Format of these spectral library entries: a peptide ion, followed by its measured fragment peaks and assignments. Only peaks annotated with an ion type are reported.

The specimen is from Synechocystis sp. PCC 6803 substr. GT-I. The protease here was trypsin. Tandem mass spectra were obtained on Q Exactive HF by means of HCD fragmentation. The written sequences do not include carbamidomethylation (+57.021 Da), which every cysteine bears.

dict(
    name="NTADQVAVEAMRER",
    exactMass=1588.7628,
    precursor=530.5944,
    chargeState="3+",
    ions=[(145.097,4,"int(TA-CO)"),(155.082,4,"int(TA-H2O)"),(173.092,3,"int(TA)"),(175.119,10,"y1"),(188.103,23,"a2"),(198.087,6,"b2-H2O"),(199.071,5,"b2-NH3"),(216.098,21,"b2"),(228.134,3,"int(QV)"),(244.093,6,"int(DQ)"),(269.125,3,"b3-H2O"),(270.109,4,"b3-NH3"),(287.136,1,"b3"),(315.130,5,"int(ADQ)"),(331.674,5,"y5++"),(385.135,2,"b4-NH3"),(396.195,3,"y6++"),(414.198,3,"int(ADQV)"),(445.730,5,"y7++"),(481.248,29,"y8++"),(524.592,5,"precursor-H2O+++"),(585.807,3,"y10-H2O++"),(586.298,10,"y10-NH3++"),(594.812,37,"y10++"),(634.809,3,"b12-H2O++"),(643.812,5,"b12++"),(645.313,3,"y5-NH3"),(652.325,62,"y11++"),(662.342,3,"y5"),(687.844,100,"y12++"),(729.362,3,"y13-H2O++"),(738.368,9,"y13++"),(774.356,4,"y6-NH3"),(791.382,2,"y6"),(890.450,3,"y7"),(944.464,6,"y8-NH3"),(961.488,3,"y8")]
)
ID confidence: very strong, 99%

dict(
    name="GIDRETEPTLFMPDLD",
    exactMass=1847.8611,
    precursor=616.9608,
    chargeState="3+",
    ions=[(134.045,76,"y1"),(143.118,27,"a2"),(171.113,32,"b2"),(247.129,38,"y2"),(326.171,41,"int(PDL)"),(344.127,30,"int(MPD)"),(459.208,47,"y4"),(491.235,32,"b9-H2O++"),(500.241,14,"b9++"),(547.778,56,"b10-H2O++"),(556.783,46,"b10++"),(621.311,36,"b11-H2O++"),(630.314,15,"b11++"),(630.821,17,"b11++ M+1"),(801.373,100,"b7"),(981.466,17,"b9-H2O"),(999.474,37,"b9"),(1112.557,63,"b10"),(1259.633,70,"b11"),(1362.667,14,"a12"),(1390.665,43,"b12")]
)
ID confidence: very strong, 99%

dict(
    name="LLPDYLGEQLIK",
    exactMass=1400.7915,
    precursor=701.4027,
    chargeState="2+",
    ions=[(102.055,13,"E immonium"),(129.102,7,"y1-H2O"),(130.086,10,"y1-NH3"),(136.076,11,"Y immonium"),(147.113,26,"y1"),(199.181,83,"a2"),(227.175,23,"b2"),(260.197,14,"y2"),(315.130,6,"int(GEQ)"),(376.150,55,"int(PDY)"),(428.214,11,"int(LGEQ)"),(489.235,16,"int(LPDY)"),(501.340,11,"y4"),(579.314,7,"y10-H2O++"),(588.319,100,"y10++"),(630.381,7,"y5"),(687.403,87,"y6"),(715.409,57,"b6"),(800.487,39,"y7"),(963.550,57,"y8"),(1029.530,9,"b9"),(1078.578,45,"y9"),(1175.630,72,"y10")]
)
ID confidence: very strong, 99%

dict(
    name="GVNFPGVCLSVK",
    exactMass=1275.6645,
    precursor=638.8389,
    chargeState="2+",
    ions=[(120.081,9,"F immonium"),(129.102,33,"a2"),(130.086,2,"y1-NH3"),(147.113,6,"y1"),(155.081,2,"int(PG)"),(157.097,28,"b2"),(234.124,28,"int(NF-CO)"),(246.181,2,"y2"),(254.150,3,"int(PGV)"),(262.119,6,"int(NF)"),(271.140,71,"b3"),(333.213,5,"y3"),(373.187,7,"int(VCL)"),(390.213,13,"a4"),(414.180,5,"int(PGVC)"),(418.208,6,"b4"),(430.239,23,"y8++"),(446.297,3,"y4"),(503.774,3,"y9++"),(527.266,6,"int(PGVCL)"),(606.327,9,"y5"),(614.297,5,"int(PGVCLS)"),(629.840,7,"precursor-H2O++"),(705.396,3,"y6"),(762.419,12,"y7"),(841.461,2,"y8-H2O"),(859.471,100,"y8"),(1006.540,10,"y9"),(1103.559,3,"y10-NH3"),(1120.579,5,"y10")]
)
ID confidence: very strong, 99%

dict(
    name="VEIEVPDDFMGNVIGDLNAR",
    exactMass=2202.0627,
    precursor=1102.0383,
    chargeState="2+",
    ions=[(175.119,2,"y1"),(197.129,2,"int(VP)"),(201.124,5,"a2"),(215.139,3,"int(EI-CO)"),(225.123,2,"int(EI-H2O)"),(229.118,28,"b2"),(243.134,14,"int(EI)"),(246.156,1,"y2"),(314.207,1,"a3"),(328.114,3,"int(PDD)"),(342.202,20,"b3"),(354.166,3,"int(EIE-H2O)"),(360.199,2,"y3"),(372.176,8,"int(EIE)"),(443.250,6,"a4"),(453.235,4,"b4-H2O"),(471.245,35,"b4"),(473.283,11,"y4"),(475.182,2,"int(PDDF)"),(542.319,5,"a5"),(552.304,1,"b5-H2O"),(570.313,7,"b5"),(588.312,2,"y5"),(606.223,2,"int(PDDFM)"),(645.332,15,"y6"),(758.416,12,"y7"),(817.385,11,"y15++"),(857.485,4,"y8"),(866.920,4,"y16++"),(971.525,3,"y9"),(1028.548,12,"y10"),(1159.589,8,"y11"),(1306.657,8,"y12"),(1421.684,7,"y13"),(1536.713,3,"y14"),(1615.758,2,"b15"),(1616.747,4,"y15-NH3"),(1633.766,100,"y15"),(1732.835,6,"y16"),(1861.872,3,"y17")]
)
ID confidence: very strong, 99%